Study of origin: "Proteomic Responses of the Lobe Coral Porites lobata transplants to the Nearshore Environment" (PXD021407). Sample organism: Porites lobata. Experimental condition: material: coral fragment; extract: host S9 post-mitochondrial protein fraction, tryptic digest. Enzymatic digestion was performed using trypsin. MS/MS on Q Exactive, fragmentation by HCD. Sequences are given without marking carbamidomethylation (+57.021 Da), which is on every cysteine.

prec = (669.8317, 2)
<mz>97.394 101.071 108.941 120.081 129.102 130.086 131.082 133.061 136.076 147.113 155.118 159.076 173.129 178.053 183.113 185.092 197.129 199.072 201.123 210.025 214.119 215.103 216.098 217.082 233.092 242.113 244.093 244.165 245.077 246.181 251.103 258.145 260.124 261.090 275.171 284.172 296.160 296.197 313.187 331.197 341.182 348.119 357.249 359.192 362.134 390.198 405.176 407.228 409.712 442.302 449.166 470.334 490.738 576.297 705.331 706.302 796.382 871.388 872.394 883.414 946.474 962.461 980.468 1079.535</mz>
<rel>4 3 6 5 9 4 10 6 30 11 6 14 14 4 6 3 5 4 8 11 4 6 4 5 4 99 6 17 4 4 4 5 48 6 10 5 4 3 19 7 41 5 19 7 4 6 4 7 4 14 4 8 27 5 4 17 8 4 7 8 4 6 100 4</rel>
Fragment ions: 980.468 y9, 242.113 b3-18, 260.124 b3, 341.182 b4-18, 136.076 Y immonium, 490.738 y9^2, 173.129 TV-28 internal, 159.076 b2, 147.113 y1, 275.171 y2, 131.082 a2, 129.102 y1-18, 883.414 y8, 796.382 y7, 201.123 TV internal, 331.197 a4, 359.192 b4, 215.103 VD internal, 390.198 y3, 244.093 DQ internal, 183.113 TV-18 internal, 962.461 y9-18, 576.297 y5, 258.145 y2-17, 197.129 VP internal, 233.092 YS-18 internal, 130.086 y1-17, 216.098 DQ-28 internal, 1079.535 y10, 251.103 YS internal, 405.176 PSGY internal, 185.092 PS internal, 101.071 Q immonium
Potential peptides:
* SATVPSGYSVDQK - 0.99
Molecular formula: C57H91N15O22
Calculated monoisotopic mass: 1337.6463 Da
Intensity explained: 71%
Bonds covered: 9 of 12
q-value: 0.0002
Protein match: Protein HTATIP2 (PLOB_00001608, A0ABN8Q5J0)
Position in protein: 55-67
Organism: Porites lobata